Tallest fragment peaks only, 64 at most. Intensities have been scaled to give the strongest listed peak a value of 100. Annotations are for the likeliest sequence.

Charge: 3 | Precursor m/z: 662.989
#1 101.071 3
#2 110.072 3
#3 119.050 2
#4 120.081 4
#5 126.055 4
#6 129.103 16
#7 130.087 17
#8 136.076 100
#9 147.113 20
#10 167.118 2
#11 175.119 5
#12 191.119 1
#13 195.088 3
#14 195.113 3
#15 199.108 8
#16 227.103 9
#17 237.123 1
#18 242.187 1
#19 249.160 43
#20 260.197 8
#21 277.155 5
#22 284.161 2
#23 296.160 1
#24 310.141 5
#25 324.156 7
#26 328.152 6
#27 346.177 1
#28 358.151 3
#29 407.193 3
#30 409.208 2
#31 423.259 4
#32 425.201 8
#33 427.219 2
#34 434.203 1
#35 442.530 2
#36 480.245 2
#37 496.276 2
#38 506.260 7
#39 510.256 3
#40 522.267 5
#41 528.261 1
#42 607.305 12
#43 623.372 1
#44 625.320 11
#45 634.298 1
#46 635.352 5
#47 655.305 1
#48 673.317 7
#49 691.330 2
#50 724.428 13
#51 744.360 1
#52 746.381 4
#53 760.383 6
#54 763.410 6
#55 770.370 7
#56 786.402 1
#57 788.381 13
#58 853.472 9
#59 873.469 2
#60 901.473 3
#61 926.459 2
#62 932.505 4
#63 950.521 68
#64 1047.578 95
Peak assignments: 175.119 = y1; 522.267 = y4; 635.352 = y5; 763.410 = y6; 277.155 = b2; 634.298 = b5; 434.203 = y3-NH3; 746.381 = y6-NH3; 249.160 = a2; 358.151 = internal YGH; 101.071 = imm(Q); 110.072 = imm(H); 120.081 = imm(F); 136.076 = imm(Y)
Putative peptide: LYGHYGQNQYQLAFER
Probability: 0.99
Formula: C91H127N25O26
Intensity explained: 31%
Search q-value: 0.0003
Protein match: Capsule assembly protein Wzi (HMPREF9195_00921, A0AA87NUU3)
Location: 336-351
Observed mass: 1985.945 Da

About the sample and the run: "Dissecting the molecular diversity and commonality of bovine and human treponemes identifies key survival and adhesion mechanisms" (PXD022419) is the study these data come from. Recorded for this sample: material: cell pellet. Proteins were digested with trypsin. Mass spectrometer: Q Exactive.